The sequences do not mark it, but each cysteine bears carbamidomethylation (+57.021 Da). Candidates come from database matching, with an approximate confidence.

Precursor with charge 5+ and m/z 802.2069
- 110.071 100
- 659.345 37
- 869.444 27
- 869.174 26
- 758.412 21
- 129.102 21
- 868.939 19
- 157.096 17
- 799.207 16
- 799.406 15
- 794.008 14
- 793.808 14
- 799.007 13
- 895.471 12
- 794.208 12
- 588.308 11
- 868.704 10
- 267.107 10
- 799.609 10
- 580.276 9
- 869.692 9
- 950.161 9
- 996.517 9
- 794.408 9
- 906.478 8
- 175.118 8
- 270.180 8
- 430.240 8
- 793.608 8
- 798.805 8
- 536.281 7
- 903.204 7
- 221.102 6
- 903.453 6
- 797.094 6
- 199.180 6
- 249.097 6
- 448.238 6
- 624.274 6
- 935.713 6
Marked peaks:
mz,ion
175.12,y1 +R
430.24,y4 +PAS
588.31,y6 +SA
659.35,y7 +A
758.41,y8 +V
895.47,y9 +H
448.24,y9++
996.52,y10 +T
906.48,y25+++
950.16,y26+++ +M
157.10,b1 +(+43.01)-L
270.18,b2 +I
536.28,b4 +EH
580.28,b10++
903.45,y17-NH3++
129.10,a1
798.81,parent-NH3^5
249.10,int. EH-H2O
267.11,int. EH
624.27,int. PSSSHQ
110.07,immonium H
799.01,parent-NH3^5 M+1
799.21,parent-NH3^5 M+2
799.41,parent-NH3^5 M+3
Best match: (+43.01)-LIEHPSSSHQMLSEIRPQAIEQVQTQTHVASAPASR
P(correct): 40%

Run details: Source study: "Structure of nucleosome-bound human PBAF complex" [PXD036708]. The sample was taken from Homo sapiens. PBAF (expressed in Expi293F cells) mixed 1:1 with acetylated nucleosome plus ADP-BeF3, cross-linked with DSS, acetone precipitated, reduced, alkylated, trypsin digested, C18 desalted; EASY-nLC, Q Exactive DDA, pLink2 analysis. enzyme=trypsin. How were the spectra acquired? On Q Exactive, using HCD.